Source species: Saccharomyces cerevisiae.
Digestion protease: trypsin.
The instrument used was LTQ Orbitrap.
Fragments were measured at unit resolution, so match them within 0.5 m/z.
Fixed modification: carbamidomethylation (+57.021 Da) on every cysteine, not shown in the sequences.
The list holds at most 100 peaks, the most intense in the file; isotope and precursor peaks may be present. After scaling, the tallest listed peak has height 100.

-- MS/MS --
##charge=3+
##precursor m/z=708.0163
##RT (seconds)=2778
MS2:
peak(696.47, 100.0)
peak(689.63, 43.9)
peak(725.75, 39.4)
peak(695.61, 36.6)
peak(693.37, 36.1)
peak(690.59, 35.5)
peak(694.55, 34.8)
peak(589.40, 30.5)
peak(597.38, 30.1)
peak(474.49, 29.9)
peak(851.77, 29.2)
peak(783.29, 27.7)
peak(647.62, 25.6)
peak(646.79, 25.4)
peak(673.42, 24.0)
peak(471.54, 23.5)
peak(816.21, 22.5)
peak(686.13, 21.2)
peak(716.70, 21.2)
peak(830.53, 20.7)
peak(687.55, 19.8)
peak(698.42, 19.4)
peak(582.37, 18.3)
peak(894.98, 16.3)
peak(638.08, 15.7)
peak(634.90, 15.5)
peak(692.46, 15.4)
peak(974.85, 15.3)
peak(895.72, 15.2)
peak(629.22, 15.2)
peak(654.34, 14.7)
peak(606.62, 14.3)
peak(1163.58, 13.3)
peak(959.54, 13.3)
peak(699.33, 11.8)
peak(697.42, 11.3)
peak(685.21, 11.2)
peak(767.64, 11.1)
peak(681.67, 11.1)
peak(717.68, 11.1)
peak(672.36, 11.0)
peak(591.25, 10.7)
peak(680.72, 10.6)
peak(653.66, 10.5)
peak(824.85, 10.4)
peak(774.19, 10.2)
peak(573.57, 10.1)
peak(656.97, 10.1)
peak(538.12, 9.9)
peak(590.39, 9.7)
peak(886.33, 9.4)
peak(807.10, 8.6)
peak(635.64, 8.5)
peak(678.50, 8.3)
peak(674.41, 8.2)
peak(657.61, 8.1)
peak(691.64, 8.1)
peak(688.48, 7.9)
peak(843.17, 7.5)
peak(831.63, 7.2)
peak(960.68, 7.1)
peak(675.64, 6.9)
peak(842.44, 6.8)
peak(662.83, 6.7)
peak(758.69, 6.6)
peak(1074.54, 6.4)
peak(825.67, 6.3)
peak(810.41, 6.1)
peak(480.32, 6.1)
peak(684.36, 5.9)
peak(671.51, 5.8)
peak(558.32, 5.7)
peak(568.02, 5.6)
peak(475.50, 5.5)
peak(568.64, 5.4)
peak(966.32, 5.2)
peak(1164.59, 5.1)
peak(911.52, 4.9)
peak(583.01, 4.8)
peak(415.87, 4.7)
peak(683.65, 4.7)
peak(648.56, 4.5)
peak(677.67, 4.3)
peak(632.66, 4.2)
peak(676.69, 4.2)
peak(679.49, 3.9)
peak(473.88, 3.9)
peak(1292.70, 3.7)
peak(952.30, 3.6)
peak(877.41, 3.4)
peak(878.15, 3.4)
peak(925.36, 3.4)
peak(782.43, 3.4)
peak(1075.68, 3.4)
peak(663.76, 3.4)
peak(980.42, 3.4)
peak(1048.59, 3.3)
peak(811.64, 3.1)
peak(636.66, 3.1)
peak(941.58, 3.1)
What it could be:
1) YGLSHDHTHDEIKDTVVR (99%)
Mods: none; Chemical formula: C91H140N28O31; Theoretical neutral mass: 2121.0239 Da; Precursor mass error: +1.5 ppm; Share of listed intensity explained: 38%; Measured neutral mass: 2121.027 Da
Annotation:
474.49 → y4
475.50 → y4 iso1
538.12 → y9^2
558.32 → b5
582.37 → b10^2
589.40 → y5
590.39 → y5 iso1
597.38 → y15^3
606.62 → y10^2
634.90 → y16^3
638.08 → b11-H2O^2
646.79 → b11^2
656.97 → y11^2
673.42 → b6
674.41 → b6 iso1
725.75 → y12^2
767.64 → b13^2
783.29 → y13^2
810.41 → b7
824.85 → b14^2
830.53 → y7
831.63 → y7 iso1
851.77 → y14^2
894.98 → y15^2
911.52 → b8
941.58 → y8-H2O
959.54 → y8
960.68 → y8 iso1
974.85 → b17^2
1048.59 → b9
1074.54 → y9
1075.68 → y9 iso1
1163.58 → b10
1164.59 → b10 iso1
1292.70 → b11